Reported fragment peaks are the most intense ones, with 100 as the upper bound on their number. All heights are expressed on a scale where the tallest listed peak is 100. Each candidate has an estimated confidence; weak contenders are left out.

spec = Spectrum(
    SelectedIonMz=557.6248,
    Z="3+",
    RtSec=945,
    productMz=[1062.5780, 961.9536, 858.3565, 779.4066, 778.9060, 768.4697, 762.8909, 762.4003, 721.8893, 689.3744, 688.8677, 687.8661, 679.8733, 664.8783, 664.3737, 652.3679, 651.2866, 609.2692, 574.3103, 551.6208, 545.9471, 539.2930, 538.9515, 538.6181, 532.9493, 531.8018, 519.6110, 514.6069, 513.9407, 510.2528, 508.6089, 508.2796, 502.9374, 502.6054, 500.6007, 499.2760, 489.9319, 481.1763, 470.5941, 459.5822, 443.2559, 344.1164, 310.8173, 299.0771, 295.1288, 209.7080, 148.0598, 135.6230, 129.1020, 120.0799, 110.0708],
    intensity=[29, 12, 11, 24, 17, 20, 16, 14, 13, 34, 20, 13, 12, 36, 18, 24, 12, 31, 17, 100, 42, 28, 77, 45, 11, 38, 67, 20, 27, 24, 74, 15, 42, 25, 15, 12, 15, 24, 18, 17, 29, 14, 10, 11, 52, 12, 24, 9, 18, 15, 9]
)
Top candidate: GGGGDHKPQGKKTKFE
ID confidence: firm
Modifications: none
Elemental formula: C72H115N23O23
Theoretical neutral mass: 1669.8536 Da
Matched intensity: 55%
Bonds covered: 11 of 15
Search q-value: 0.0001
Protein match: Nucleolin (NCL, P19338)
Position in protein: 695-710
Taxon: Homo sapiens
Residues whose order the peaks leave open: P8-K11, T13-K14
Peak annotations: imm H = 110.07 | imm F = 120.08 | y1 = 148.06 | y2 = 295.13 | b5 = 344.12 | b6 = 481.18 | y13+++ = 500.60 | b11++ = 510.25 | y14+++ = 519.61 | y9++ = 531.80 | y15+++ = 538.62 | y15+++ M+1 = 538.95 | p-H2O+++ = 551.62 | b12++ = 574.31 | b7 = 609.27 | y5 = 652.37 | y11++ = 664.37 | b14-H2O++ = 679.87 | b14++ = 688.87 | y12++ = 721.89 | b15++ = 762.40 | y14++ = 778.91 | y14++ M+1 = 779.41 | y9 = 1062.58

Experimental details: The sample is from Homo sapiens. Proteolysis was carried out with trypsin. Instrument: Orbitrap Eclipse, HCD.